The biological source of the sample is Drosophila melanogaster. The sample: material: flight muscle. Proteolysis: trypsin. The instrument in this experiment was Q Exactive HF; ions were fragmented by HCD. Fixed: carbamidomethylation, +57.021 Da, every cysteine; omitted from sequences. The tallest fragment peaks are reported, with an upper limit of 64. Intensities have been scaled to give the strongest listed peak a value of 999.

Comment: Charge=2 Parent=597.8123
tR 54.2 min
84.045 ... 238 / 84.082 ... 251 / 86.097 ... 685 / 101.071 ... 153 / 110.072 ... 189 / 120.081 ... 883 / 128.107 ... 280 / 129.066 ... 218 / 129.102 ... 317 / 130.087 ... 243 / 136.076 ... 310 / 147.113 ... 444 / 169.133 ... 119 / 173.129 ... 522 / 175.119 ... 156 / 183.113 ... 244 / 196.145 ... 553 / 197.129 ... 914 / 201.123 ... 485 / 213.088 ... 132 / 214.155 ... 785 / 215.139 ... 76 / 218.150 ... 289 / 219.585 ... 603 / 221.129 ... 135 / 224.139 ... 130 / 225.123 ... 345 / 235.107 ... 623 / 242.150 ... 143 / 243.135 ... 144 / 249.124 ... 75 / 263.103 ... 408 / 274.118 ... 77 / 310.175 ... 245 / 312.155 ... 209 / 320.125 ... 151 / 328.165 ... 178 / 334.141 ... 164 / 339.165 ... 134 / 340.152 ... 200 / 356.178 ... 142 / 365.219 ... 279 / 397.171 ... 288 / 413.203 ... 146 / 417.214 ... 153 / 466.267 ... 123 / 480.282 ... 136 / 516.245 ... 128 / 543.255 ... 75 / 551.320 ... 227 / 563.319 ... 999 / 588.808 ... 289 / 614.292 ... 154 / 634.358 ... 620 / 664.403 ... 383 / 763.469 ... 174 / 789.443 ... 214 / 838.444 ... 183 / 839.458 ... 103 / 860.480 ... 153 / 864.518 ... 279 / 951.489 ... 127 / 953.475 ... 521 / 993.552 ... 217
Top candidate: QIDGFAPTFAK (0.99)
Modifications: none | Formula: C56H83N13O16 | Theoretical neutral mass: 1193.6081 Da | Mass error: +1.7 ppm | Explained intensity: 53% | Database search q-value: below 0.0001 | Stretches of unproven order: Q1-I2, G4-F5
Peak assignments: Imm-Q-NH3 at 84.05; Imm-K-NH3 at 84.08; Imm-L/I at 86.10; a1 at 101.07; Imm-F at 120.08; y1-H2O at 129.10; y1-NH3 at 130.09; y1 at 147.11; y2-NH3 at 201.12; a2 at 214.16; y2 at 218.15; int(TF-CO) at 221.13; b2-H2O at 224.14; b2-NH3 at 225.12; b2 at 242.15; int(TF) at 249.12; int(DGF) at 320.13; b3-H2O at 339.17; b3-NH3 at 340.15; y3 at 365.22; b4-NH3 at 397.17; int(FAPT) at 417.21; y4 at 466.27; b5-H2O at 543.26; y5 at 563.32; p-H2O^2 at 588.81; b6-H2O at 614.29; y6 at 634.36; y8 at 838.44; y9 at 953.48
Likely also present: VTETVLAAVYK/2 at m/z 597.34, with y2 at 310.18; y4 at 480.28; y5 at 551.32; y6 at 664.40; y7 at 763.47; y8 at 864.52